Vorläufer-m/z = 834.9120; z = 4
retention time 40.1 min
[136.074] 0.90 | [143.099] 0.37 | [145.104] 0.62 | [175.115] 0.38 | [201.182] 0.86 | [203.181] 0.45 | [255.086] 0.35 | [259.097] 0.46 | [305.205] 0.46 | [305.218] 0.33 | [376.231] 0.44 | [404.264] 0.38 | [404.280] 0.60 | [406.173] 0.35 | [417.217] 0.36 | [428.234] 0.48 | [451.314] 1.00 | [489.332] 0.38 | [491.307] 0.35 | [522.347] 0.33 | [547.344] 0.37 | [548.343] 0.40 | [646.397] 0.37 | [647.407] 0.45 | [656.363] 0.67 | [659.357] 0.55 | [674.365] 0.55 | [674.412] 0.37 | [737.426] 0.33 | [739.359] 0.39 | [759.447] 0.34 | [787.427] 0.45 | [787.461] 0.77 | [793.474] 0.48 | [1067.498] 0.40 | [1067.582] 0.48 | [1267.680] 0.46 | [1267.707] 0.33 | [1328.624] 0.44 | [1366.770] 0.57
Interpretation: (+304.21)-AGGPSIILGNYQQQNYYVEYDLENQR - tentative, 60%
Peak labels:
  417.217 y3
  659.357 y5
  1328.624 y10
  674.365 b5
  787.461 b6
  656.363 b5-H2O
  406.173 int(NYQ)
  136.074 imm(Y)

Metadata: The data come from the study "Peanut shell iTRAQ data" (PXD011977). Taxon: Arachis hypogaea. Conditions of this sample: run type: fraction series; material: shell; extract: high-pH reversed-phase peptide fraction; itraq channels: mixed treatment conditions. Proteolysis was carried out with trypsin. The experiment used TripleTOF 5600 as its mass spectrometer.